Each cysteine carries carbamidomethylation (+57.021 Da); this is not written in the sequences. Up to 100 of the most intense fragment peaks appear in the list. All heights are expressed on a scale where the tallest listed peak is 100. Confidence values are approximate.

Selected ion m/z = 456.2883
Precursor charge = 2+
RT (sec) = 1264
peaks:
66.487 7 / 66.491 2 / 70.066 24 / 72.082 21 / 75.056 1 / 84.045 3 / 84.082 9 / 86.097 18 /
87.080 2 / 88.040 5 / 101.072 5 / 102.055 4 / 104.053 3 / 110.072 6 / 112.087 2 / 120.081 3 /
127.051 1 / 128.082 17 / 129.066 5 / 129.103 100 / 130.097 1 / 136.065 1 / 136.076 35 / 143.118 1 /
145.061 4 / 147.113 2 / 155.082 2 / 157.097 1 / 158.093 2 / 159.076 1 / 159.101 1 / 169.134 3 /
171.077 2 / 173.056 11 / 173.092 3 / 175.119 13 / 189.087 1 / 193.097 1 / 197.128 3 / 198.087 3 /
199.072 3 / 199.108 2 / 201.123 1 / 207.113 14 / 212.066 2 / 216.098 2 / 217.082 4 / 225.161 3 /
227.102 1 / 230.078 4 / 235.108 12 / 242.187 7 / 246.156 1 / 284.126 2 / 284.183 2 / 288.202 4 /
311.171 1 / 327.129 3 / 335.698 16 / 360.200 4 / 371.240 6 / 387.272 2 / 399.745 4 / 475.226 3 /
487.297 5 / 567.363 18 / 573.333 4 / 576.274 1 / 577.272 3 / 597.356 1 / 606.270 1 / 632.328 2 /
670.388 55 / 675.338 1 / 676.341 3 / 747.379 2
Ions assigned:
175.119 → y1 +R
288.202 → y2 +I
387.272 → y3 +V
573.333 → y5 +GE
670.388 → y6 +P
335.698 → y6^2+
399.745 → y7^2+ +K
242.187 → b2 +LK
158.093 → y1-NH3
225.161 → b2-NH3
284.126 → int(PGE)
70.066 → P immonium
72.082 → V immonium
84.045 → E-H2O immonium
84.082 → K-NH3 immonium
86.097 → L/I immonium
102.055 → E immonium
112.087 → R-NH3 immonium
Top candidate: LKPGEVIR (prob. 99%)
PTMs: none
Elemental formula: C41H74N12O11
Cleavages seen: 6 of 7
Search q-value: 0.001
Protein match: S-adenosylmethionine:tRNA ribosyltransferase-isomerase (queA, A1AZN2)
Protein positions: 113-120
Protein's organism: Paracoccus denitrificans

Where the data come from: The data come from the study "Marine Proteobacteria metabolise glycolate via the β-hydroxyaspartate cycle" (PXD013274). The biological source of the sample is Paracoccus denitrificans PD1222. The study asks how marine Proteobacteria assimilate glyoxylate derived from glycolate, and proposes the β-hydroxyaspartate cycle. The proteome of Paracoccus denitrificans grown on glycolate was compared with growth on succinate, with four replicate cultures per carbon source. Conditions of this sample: strain: PD1222; material: cells; time: mid-exponential phase; extract: SDS lysate, tryptic peptides (SP3). Proteolysis was carried out with trypsin. The mass spectrometer used for acquisition was Q Exactive.